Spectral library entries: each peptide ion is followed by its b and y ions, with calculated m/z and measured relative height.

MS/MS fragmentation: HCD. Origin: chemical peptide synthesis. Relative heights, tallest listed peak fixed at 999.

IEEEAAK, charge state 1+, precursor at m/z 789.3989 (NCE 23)
643.29:999 b6
572.26:280 b5
501.22:679 b4
372.18:659 b3
243.13:310 b2
147.11:260 y1

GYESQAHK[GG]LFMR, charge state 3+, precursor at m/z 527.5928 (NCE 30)
1016.55:70 y7
945.51:120 y6
808.45:130 y5
762.37:20 y11^2
680.84:999 y10^2
616.32:699 y9^2
572.81:40 y8^2
566.31:120 y4
508.78:140 y7^2
473.26:150 y6^2
453.23:100 y3
350.13:30 b3
306.16:40 y2
221.09:200 b2
175.12:70 y1

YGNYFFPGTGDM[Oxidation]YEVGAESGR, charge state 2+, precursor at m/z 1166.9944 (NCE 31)
1835.79:44 y17
1688.72:178 y16
1541.65:999 y15
1444.60:133 y14
1387.58:55 y13
1286.53:144 y12
1229.51:33 y11
1114.48:155 y10
967.45:78 y9
844.86:155 y16^2
804.38:111 y8
792.34:144 b6
771.33:444 y15^2
694.29:22 y13^2
675.34:255 y7
645.27:178 b5
615.26:11 y11^2
576.27:322 y6
519.25:44 y5
498.20:166 b4
448.22:78 y4
335.14:555 b3
319.17:155 y3
232.14:55 y2
221.09:55 b2
175.12:67 y1

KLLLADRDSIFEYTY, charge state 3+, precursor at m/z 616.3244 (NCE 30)
1401.77:40 b12
1272.73:20 b11
1125.66:60 b10
925.55:10 b8
833.45:190 b14^2
782.92:450 b13^2
701.39:999 b12^2
654.42:20 b6
636.87:220 b11^2
563.33:140 b10^2
539.39:20 b5
506.79:20 b9^2
468.35:20 b4
446.19:20 y3
355.27:30 b3
283.13:390 y2
242.19:40 b2
182.08:839 y1

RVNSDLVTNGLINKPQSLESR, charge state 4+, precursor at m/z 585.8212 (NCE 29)
1171.64:20 y10
1169.63:10 b11
1058.56:90 y9
1056.54:70 b10
944.52:40 y8
885.48:70 b8
828.46:30 y15^2
816.42:480 y7
784.43:410 b7
778.92:330 y14^2
728.40:260 y13^2
719.37:20 y6
685.36:729 b6
671.38:360 y12^2
642.87:130 y11^2
591.31:40 y5
586.33:999 y10^2
585.32:60 b11^2
572.28:400 b5
529.78:250 y9^2
528.78:130 b10^2
504.28:20 y4
500.26:10 b9^2
472.76:80 y8^2
443.24:100 b8^2
408.71:30 y7^2
392.72:30 b7^2
391.19:20 y3
370.22:20 b3
343.19:30 b6^2
286.64:20 b5^2
262.15:80 y2
175.12:20 y1

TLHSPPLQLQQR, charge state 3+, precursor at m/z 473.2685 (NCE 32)
882.52:20 y7
874.48:80 b8
785.46:70 y6
746.42:170 b7
672.38:579 y5
633.34:40 b6
544.32:999 y4
536.28:250 b5
490.29:30 y8^2
439.23:220 b4
437.74:30 b8^2
431.24:519 y3
373.71:40 b7^2
352.20:110 b3
317.17:400 b6^2
303.18:350 y2
272.66:30 y4^2
268.64:260 b5^2
220.12:20 b4^2
216.12:10 y3^2
215.14:20 b2
175.12:170 y1

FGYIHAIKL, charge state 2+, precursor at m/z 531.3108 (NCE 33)
930.52:40 b8
914.55:509 y8
857.52:180 y7
802.42:539 b7
694.46:340 y6
689.34:999 b6
618.30:280 b5
581.38:849 y5
481.24:40 b4
465.76:60 b8^2
457.78:290 y8^2
444.32:320 y4
429.27:140 y7^2
373.28:190 y3
368.16:589 b3
347.73:100 y6^2
345.17:60 b6^2
309.66:60 b5^2
291.19:130 y5^2
260.20:779 y2
205.10:390 b2
132.10:260 y1

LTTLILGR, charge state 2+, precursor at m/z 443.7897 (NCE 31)
773.49:340 y7
672.44:999 y6
571.39:390 y5
458.31:649 y4
429.27:20 b4
345.22:340 y3
316.19:30 b3
232.14:110 y2
215.14:240 b2
175.12:70 y1